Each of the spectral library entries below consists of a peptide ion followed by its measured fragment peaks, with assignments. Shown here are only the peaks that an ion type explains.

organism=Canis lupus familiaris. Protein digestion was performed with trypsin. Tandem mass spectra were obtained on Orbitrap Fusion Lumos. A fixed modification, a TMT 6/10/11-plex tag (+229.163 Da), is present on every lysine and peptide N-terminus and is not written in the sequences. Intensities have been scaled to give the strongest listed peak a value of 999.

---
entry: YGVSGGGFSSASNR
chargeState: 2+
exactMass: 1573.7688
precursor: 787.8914
masses: [120.081, 175.118, 230.169, 272.135, 359.166, 365.239, 393.234, 422.261, 450.254, 521.327, 549.323, 693.378, 750.397, 807.421, 926.491, 939.429, 954.488, 1026.459, 1125.527, 1128.553, 1182.549]
heights: [142, 231, 999, 87, 103, 107, 261, 81, 400, 172, 284, 99, 132, 210, 116, 189, 147, 310, 126, 104, 466]
assignment: ["imm. F", "y1", "whole tag", "y2-NH3", "y3-NH3", "a1", "b1", "a2", "b2", "a3", "b3", "b5", "b6", "b7", "a8", "y10", "b8", "y11", "y12", "b10", "y13"]
Confidence: 0.99

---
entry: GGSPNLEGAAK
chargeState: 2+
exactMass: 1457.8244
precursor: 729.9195
masses: [230.170, 287.191, 344.214, 376.276, 403.250, 431.245, 447.313, 518.347, 575.372, 614.347, 642.344, 704.415, 727.431, 755.427, 817.500, 856.479, 884.473, 931.542, 941.492, 984.528, 1012.531, 1028.597, 1083.563]
heights: [999, 99, 172, 511, 470, 619, 332, 153, 629, 105, 377, 274, 260, 194, 168, 176, 469, 121, 185, 148, 307, 578, 238]
assignment: ["whole tag", "b1", "b2", "y1", "a3", "b3", "y2", "y3", "y4", "a5", "b5", "y5", "a6", "b6", "y6", "a7", "b7", "y7", "b8", "a9", "b9", "y8", "b10"]
Confidence: 0.99